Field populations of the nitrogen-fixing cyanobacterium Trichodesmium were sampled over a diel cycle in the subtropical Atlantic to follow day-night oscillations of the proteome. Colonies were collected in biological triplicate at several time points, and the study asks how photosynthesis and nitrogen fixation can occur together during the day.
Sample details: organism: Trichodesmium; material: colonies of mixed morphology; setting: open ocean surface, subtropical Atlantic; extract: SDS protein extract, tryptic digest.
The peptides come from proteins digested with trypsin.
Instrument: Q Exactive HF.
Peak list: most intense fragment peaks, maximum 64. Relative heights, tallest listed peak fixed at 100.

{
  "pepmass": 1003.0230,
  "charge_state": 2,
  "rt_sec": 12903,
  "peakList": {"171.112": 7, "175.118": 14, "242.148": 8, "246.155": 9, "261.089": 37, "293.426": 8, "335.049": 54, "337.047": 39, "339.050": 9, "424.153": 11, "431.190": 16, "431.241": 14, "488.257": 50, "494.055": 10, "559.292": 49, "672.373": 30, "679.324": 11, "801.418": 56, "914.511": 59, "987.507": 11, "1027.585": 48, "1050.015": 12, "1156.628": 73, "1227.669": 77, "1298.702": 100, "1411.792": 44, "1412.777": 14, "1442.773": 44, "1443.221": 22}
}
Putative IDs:
1. AVMEYLAAEILELAGNAAR (99%)
Explained intensity: 75%; Backbone bonds with an ion: 15 of 18; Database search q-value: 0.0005; Measured neutral mass: 2004.031 Da; Peptide ends: one end was not made by the enzyme; Residues the ladder does not order: A1-V2, M3-E4, N16-A17
Marked peaks: 175.118 (y1 +R), 246.155 (y2 +A), 431.241 (y4 +NA), 488.257 (y5 +G), 559.292 (y6 +A), 672.373 (y7 +L), 801.418 (y8 +E), 914.511 (y9 +L), 1027.585 (y10 +I), 1156.628 (y11 +E), 1227.669 (y12 +A), 1298.702 (y13 +A), 1411.792 (y14 +L), 171.112 (b2 +AV), 431.190 (b4 +ME), 242.148 (int(LAG)), 261.089 (int(ME)), 424.153 (int(MEY))